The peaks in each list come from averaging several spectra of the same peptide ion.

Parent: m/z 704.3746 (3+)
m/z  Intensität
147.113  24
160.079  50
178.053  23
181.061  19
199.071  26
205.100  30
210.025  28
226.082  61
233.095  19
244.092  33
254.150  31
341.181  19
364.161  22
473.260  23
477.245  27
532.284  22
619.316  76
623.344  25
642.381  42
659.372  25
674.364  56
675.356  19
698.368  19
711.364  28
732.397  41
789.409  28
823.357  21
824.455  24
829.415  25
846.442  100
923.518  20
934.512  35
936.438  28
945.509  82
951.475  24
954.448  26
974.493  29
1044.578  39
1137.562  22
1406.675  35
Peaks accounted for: y1+ at 147.113, y5+ at 532.284, y6+ at 619.316, y7+ at 732.397, y8+ at 846.442, y9+ at 945.509, y9++ at 473.260, y10+ at 1044.578, y17++ at 934.512, y17+++ at 623.344, b2+ at 244.092, b8+ at 954.448, y8-NH3+ at 829.415, b2-H2O+ at 226.082, b7-H2O+ at 823.357, b8-H2O+ at 936.438, b18-NH3++ at 974.493, parent-H2O+++ at 698.368, internal PDK at 341.181, internal PDKEQL at 711.364
Candidate sequences:
* ENPDKEQLLVVNLSGRGDK (secure, 99%)
Elemental formula: C89H151N27O32
Protein: Tryptophan synthase beta chain (trpB, P0A879)
Protein positions: 364-382
Taxon: Escherichia coli

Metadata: This sample is of Escherichia coli origin. Peptide fragmentation: HCD.